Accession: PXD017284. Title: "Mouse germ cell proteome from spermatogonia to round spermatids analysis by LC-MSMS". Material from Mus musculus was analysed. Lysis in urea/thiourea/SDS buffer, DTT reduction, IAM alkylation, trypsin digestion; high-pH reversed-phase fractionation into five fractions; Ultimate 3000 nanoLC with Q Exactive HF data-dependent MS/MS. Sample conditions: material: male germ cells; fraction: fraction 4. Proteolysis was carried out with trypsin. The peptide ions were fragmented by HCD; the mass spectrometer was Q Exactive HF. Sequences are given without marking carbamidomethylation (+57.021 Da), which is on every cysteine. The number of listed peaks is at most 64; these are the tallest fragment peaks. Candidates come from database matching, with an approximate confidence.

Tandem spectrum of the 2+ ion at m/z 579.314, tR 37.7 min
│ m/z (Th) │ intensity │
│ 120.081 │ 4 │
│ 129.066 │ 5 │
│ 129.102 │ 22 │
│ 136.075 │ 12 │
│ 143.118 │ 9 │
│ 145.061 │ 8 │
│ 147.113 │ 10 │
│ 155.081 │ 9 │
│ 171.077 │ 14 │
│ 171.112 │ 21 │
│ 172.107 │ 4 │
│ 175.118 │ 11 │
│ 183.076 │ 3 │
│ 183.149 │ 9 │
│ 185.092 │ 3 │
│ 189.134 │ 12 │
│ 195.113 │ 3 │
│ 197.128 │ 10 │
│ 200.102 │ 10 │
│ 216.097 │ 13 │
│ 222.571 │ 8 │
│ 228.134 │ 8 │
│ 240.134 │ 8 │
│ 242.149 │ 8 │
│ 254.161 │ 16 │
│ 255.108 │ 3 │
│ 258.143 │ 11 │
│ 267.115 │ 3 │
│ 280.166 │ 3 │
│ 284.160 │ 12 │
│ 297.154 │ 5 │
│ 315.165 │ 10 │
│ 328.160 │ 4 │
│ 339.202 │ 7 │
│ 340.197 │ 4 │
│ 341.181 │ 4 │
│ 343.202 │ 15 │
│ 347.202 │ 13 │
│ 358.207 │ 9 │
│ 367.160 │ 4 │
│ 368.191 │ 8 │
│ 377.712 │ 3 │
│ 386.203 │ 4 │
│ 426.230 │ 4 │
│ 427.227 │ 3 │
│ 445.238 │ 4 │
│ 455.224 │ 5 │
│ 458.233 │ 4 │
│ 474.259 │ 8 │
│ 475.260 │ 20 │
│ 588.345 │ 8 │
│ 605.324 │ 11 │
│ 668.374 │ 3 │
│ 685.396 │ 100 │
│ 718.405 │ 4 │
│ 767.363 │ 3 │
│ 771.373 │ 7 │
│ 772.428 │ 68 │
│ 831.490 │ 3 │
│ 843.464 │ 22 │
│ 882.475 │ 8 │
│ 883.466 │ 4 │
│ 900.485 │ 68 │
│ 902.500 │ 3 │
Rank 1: SGLGASPLQSAR(me), probability 90%
Chemical formula: C48H84N16O17 | Monoisotopic mass: 1156.6200 Da | Explained intensity: 69% | Bond coverage: 9 of 11
Annotated peaks:
129.066: internal GA
143.118: internal GL-CO
145.061: b2
171.112: internal GL
172.107: y1-NH3
185.092: internal SP
189.134: y1
216.097: internal QS
228.134: internal GLG
240.134: b3-H2O
242.149: internal LQ
258.143: b3
297.154: b4-H2O
315.165: b4
339.202: internal PLQ
343.202: y6++
347.202: y3
358.207: a5
368.191: b5-H2O
377.712: y7-H2O++
386.203: b5
426.230: internal SPLQ
455.224: b6-H2O
458.233: y4-NH3
475.260: y4
588.345: y5
668.374: y6-NH3
685.396: y6
772.428: y7
843.464: y8
882.475: y9-H2O
883.466: y9-NH3
900.485: y9